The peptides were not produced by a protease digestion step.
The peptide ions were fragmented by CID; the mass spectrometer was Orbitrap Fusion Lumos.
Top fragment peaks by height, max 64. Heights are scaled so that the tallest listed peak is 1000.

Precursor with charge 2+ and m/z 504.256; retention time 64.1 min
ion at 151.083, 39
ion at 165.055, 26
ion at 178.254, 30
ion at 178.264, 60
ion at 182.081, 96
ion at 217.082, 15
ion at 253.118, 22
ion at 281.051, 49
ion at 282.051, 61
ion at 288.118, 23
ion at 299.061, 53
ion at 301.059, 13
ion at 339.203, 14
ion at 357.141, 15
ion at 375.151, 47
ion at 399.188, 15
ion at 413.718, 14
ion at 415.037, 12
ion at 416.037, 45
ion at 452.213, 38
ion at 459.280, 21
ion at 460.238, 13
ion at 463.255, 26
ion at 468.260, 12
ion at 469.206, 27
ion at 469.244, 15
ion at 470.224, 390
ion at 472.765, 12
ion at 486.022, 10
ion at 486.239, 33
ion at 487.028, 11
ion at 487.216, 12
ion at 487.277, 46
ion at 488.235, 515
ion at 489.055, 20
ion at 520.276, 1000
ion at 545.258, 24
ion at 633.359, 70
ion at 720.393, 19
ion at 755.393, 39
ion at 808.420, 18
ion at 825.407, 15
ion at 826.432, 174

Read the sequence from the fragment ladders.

Since the precursor at m/z 504.256 has charge 2+, its neutral mass is 1006.497 Da.

y series from the C-terminal end, starting value H2O + H+ (19.018):
y1 182.081: +163.063 = Y
y2 253.118: +71.037 = A
y4 463.255: +210.137 = a gap, perhaps L/I + P
y5 520.276: +57.021 = G
y6 633.359: +113.083 = L/I
y7 720.393: +87.034 = S
Step from the final y ion to the whole peptide (MH+): 287.11 = a gap, perhaps T + W

Start at 1.007 (a proton) and follow the b series from the N-terminus:
b2 217.082: +216.075 = a gap, perhaps C + L/I, or D + T, or E + S
b3 288.118: +71.036 = A
b4 375.151: +87.033 = S
b5 488.235: +113.084 = L/I
b6 545.258: +57.023 = G
b8 755.393: +210.135 = a gap, perhaps L/I + P
b9 826.432: +71.039 = A
Spacing between the final b ion and MH+ minus water: 163.06 = Y

These steps get as far as <216.075>ASLG<210.135>AY, leaving the gaps open. L is written for L/I.

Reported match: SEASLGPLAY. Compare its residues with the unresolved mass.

216.075 Da is SE, whose residues add up to 216.075.
210.135 Da is PL, whose residues add up to 210.137.
Whole peptide: calculated 1006.497 Da, measured 1006.497.

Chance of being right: 99%
Marked peaks:
ion	m/z
y1	182.081
b2	217.082
y2	253.118
b3	288.118
internal-GPLA	339.203
b4-H2O	357.141
b4	375.151
a5	460.238
y4	463.255
b5-H2O	470.224
b5	488.235
y5	520.276
b6	545.258
y6	633.359
y7	720.393
b8	755.393
b9-H2O	808.420
b9	826.432